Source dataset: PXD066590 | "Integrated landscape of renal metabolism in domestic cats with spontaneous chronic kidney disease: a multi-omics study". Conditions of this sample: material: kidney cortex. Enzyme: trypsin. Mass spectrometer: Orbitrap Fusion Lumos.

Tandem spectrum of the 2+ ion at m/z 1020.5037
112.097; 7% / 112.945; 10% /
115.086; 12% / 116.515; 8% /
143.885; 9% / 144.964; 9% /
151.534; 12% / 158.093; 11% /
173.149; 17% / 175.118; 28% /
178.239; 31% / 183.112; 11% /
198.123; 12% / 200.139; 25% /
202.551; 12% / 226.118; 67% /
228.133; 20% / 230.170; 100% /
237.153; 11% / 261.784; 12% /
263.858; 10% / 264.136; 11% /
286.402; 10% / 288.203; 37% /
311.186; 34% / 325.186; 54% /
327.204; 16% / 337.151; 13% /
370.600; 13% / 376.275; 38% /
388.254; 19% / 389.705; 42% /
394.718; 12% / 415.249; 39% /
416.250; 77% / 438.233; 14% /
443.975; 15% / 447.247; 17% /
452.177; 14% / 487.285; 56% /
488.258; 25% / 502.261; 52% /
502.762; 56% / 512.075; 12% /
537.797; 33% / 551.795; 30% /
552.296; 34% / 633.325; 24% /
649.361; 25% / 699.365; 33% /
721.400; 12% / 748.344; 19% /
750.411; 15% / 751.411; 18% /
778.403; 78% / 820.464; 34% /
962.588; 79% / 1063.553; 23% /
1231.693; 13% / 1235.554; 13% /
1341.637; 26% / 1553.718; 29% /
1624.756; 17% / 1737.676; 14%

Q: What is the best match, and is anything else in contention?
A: (+229.16)-WAPDYDQDVAALQYR, 0.99

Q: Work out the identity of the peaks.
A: y1 175.118, y6 721.400, y7 820.464, y9 1063.553, y11 1341.637, y13 1553.718, y14 1624.756, b1 416.250, b2 487.285, b4 699.365, y1-NH3 158.093, a1 388.254, intact tag 230.170

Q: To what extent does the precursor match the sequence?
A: The m/z calculates to 1020.5048, so the error is -1.1 ppm.

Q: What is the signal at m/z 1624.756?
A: You are looking at y14 at m/z 1624.756, which corresponds to the last 14 residues (APDYDQDVAALQYR), charge 1+.